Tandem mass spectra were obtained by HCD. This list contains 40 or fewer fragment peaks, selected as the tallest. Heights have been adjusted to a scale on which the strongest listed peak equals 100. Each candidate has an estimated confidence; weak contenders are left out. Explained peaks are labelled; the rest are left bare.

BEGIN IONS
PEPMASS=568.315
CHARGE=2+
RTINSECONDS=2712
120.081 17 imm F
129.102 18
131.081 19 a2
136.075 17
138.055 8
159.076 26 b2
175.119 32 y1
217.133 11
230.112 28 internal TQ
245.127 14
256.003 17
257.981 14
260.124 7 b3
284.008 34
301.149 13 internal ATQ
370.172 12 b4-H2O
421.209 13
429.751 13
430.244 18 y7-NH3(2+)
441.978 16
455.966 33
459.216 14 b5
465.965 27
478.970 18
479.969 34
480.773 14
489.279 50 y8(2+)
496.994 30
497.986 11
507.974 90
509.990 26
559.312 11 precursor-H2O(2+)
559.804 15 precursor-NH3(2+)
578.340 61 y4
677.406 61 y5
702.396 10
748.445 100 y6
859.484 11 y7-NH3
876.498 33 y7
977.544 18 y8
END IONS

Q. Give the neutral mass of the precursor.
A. M = (m/z − 1.00728) × 2 = 1134.615 Da.

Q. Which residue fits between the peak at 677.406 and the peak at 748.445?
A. A residue mass of 71.037, that of alanine (A), matches the observed gap of 71.039.

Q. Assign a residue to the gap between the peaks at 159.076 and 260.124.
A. The difference is 101.048, which corresponds to threonine (T), residue mass 101.048.

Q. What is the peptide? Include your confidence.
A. SATQAVFQKR, almost certain, 99%

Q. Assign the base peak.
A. m/z 748.445 is identified as y6, representing the last 6 residues (AVFQKR), charge 1+.